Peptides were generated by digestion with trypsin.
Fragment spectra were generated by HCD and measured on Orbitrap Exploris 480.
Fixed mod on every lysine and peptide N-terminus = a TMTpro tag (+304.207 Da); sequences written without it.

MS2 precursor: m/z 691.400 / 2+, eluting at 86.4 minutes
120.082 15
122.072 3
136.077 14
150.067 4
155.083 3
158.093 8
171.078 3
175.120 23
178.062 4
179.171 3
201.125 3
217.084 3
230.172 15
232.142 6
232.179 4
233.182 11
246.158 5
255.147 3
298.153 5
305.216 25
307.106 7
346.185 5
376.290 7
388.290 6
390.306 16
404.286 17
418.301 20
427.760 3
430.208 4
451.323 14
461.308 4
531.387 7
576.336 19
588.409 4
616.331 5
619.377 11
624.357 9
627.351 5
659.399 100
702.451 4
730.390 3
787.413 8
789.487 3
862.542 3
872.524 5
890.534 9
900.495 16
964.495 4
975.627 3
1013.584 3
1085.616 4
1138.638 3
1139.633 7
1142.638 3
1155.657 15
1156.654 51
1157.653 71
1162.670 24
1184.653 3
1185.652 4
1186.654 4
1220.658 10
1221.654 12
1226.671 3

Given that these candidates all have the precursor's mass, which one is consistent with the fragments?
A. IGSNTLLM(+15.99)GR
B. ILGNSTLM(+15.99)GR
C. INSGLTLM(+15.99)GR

Choose B, ILGNSTLM(+15.99)GR.

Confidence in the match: near certain
Peaks accounted for:
y1-NH3 158.093
y1 175.120
y2 232.142
tag ion 305.216
a1 390.306
b1 418.301
b2 531.387
b3 588.409
precursor-CH4SO++ 659.399
b4 702.451
y7-CH4SO 730.390
y8-CH4SO 787.413
b5 789.487
a6 862.542
b6-H2O 872.524
b6 890.534
y9-CH4SO 900.495
y9 964.495